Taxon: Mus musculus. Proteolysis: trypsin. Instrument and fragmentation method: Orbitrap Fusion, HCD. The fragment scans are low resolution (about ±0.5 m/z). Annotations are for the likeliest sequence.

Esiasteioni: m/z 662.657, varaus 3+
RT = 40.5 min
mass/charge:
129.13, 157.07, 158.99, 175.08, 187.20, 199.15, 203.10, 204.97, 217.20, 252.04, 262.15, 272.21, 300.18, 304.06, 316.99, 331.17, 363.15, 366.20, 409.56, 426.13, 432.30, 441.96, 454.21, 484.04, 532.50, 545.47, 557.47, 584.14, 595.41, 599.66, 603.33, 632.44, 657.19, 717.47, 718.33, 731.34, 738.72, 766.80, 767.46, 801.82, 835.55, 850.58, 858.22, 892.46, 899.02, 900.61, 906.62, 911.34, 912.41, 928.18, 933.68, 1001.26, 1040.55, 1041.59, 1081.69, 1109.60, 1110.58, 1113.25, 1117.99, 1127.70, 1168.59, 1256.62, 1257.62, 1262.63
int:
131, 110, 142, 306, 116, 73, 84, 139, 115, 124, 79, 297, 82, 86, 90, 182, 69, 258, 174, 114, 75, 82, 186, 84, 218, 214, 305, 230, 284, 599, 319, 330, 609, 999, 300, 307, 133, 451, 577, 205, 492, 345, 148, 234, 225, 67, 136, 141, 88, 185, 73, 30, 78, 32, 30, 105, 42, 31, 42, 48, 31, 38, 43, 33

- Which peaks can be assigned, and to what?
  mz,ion
331.17,y2
432.30,y3
545.47,y4
632.44,y5
603.33,y10++
717.47,y12++
766.80,y13++
835.55,y14++
557.47,y14+++
892.46,y15++
928.18,y16++
203.10,b2
454.21,b4
1168.59,b11
906.62,b16++
157.07,y1-H2O
300.18,b3-NH3
426.13,a4
175.08,y1 or a2
316.99,b3 or y5++
158.99,immonium W

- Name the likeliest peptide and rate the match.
  MANHVLDNSGEWSLTRR 99%

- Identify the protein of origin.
  Dephospho-CoA kinase domain-containing protein (Dcakd, Q8BHC4), residues 171 to 187.

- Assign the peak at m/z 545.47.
  It is y4 at m/z 545.47: the last 4 residues (LTRR), charge 1+.

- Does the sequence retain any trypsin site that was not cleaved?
  missed=1; after R16.